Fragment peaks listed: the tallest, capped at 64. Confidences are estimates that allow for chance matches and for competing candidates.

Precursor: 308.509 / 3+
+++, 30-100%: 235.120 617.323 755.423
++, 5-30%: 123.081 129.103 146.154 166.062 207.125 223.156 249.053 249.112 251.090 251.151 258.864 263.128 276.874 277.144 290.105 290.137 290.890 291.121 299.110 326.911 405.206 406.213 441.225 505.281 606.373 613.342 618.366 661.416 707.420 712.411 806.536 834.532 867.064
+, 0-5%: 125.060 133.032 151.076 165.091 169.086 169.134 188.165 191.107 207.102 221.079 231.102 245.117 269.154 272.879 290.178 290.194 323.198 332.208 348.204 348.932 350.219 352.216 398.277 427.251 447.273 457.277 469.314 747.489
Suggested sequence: APHLVKGAM
Conf.: 90%
Modified residues: none
Molecular formula: C41H70N12O10S
Calculated mass: 922.5059 Da
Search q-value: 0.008
Species: Homo sapiens
Neutral mass: 922.505 Da
Residues the ladder does not order: A1-P2, K6-G7, A8-M9
What each peak is:
- 406.213: y4
- 505.281: y5
- 618.366: y6
- 755.423: y7
- 352.216: b7(2+)

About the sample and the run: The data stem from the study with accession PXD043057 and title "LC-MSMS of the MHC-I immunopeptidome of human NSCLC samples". The biological material was derived from Homo sapiens. Recorded for this sample: material: lung tumor tissue; clinical group: non-small cell lung carcinoma; extract: MHC class I immunoprecipitation (W6/32), eluted peptides. The peptides went into the measurement without being digested by a protease. The spectra were recorded on orbitrap.